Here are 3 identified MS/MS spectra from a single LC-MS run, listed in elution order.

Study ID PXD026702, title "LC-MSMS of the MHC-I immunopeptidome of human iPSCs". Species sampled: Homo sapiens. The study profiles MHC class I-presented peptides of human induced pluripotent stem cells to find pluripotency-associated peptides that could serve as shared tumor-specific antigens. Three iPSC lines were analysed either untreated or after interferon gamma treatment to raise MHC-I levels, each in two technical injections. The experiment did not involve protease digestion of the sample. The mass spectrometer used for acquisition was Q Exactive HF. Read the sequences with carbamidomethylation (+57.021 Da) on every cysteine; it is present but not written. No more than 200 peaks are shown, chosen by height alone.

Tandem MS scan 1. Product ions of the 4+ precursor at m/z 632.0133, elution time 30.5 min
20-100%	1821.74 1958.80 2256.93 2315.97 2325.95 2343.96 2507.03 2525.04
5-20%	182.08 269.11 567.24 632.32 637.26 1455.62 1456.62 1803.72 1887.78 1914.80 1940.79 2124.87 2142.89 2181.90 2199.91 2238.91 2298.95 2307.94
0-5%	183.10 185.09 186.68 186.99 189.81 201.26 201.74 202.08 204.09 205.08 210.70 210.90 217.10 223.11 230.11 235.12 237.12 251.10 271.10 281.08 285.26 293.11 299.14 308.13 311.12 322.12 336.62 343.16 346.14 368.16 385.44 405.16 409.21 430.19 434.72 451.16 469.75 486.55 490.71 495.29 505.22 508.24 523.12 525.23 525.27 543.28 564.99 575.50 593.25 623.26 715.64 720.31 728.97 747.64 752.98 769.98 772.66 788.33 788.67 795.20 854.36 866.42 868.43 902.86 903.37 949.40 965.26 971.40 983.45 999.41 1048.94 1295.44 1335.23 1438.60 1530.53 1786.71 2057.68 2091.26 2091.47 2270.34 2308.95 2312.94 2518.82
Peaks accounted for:
182.08,y1
269.11,y2
567.24,y6
251.10,b2
637.26,b5
593.25,b10++
1821.74,b15
1958.80,b16
2142.89,b18
2199.91,b19
2256.93,b20
752.98,b20+++
2343.96,b21
308.13,y3-H2O
1438.60,b12-H2O
720.31,b12-NH3++
1803.72,b15-H2O
902.86,b15-NH3++
1940.79,b16-H2O
971.40,b16-NH3++
2124.87,b18-H2O
2181.90,b19-H2O
2238.91,b20-H2O
2325.95,b21-H2O
223.11,a2
2315.97,a21
2525.04,prec
185.09,internal-PS
202.08,internal-SGG
235.12,internal-HP
299.14,internal-PSGG
Match: YSDRDGYGRDRDYSDHPSGGSY - probable, 90%

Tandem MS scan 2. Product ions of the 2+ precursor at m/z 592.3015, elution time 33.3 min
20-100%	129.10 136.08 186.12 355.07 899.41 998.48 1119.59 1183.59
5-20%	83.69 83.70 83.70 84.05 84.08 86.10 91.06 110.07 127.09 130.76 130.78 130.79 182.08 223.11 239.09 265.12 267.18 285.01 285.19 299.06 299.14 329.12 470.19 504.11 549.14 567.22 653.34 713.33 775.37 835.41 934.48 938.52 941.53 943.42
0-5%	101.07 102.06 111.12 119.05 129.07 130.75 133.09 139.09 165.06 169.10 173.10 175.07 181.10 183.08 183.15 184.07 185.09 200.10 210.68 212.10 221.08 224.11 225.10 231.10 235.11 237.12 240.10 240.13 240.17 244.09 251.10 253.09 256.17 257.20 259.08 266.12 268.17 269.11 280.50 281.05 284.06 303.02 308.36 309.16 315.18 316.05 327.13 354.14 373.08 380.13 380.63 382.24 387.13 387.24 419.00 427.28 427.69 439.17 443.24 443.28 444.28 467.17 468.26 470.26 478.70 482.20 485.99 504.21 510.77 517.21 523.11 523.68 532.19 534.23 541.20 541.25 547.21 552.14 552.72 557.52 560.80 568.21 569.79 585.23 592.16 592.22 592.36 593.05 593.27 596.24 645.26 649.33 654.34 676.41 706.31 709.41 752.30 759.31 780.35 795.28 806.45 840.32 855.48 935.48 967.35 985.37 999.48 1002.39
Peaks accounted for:
182.08,y1
329.12,y2
585.23,y4
713.33,y5
899.41,y6
998.48,y7
186.12,b2
285.19,b3
855.48,b7
265.12,y2-CH4SO
439.17,y3-H2O
567.22,y4-H2O
568.21,y4-NH3
649.33,y5-CH4SO
835.41,y6-CH4SO
934.48,y7-CH4SO
169.10,b2-NH3
267.18,b3-H2O
268.17,b3-NH3
709.41,b6-H2O
938.52,b8-CH4SO
257.20,a3
1183.59,prec
443.24,internal-WKQ
84.05,Q-NH3 immonium
84.08,K-NH3 immonium
101.07,Q immonium
136.08,Y immonium
935.48,y7-CH4SO 13C
999.48,y7 13C
Match: GKVWKQQM(+15.99)Y - confident, 99%

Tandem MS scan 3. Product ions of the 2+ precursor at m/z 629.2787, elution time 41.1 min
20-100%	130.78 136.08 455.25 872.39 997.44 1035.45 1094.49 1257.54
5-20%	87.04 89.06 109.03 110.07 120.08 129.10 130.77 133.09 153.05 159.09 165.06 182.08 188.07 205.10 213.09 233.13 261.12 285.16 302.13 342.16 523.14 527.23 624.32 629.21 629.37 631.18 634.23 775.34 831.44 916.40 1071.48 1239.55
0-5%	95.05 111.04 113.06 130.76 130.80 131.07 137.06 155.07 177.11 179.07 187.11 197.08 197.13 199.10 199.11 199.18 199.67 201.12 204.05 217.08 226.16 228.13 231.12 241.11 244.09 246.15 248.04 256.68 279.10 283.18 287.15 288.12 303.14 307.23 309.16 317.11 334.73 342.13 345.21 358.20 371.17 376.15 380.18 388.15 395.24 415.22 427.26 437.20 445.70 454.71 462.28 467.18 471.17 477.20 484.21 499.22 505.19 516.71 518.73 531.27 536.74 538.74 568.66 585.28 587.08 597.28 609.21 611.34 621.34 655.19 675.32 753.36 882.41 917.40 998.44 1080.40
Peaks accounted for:
205.10,y1
342.16,y2
624.32,y5
753.36,y6
882.41,y7
997.44,y8
499.22,y8++
1094.49,y9
261.12,b2
376.15,b3
505.19,b4
634.23,b5
916.40,b8
527.23,b9++
538.74,y9-H2O++
1035.45,b9-H2O
233.13,a2
477.20,a4
283.18,internal-GPK
342.13,internal-PDE
471.17,internal-PDEE
110.07,H immonium
136.08,Y immonium
159.09,W immonium
998.44,y8 13C
Match: YPDEEGPKHW - confident, 99%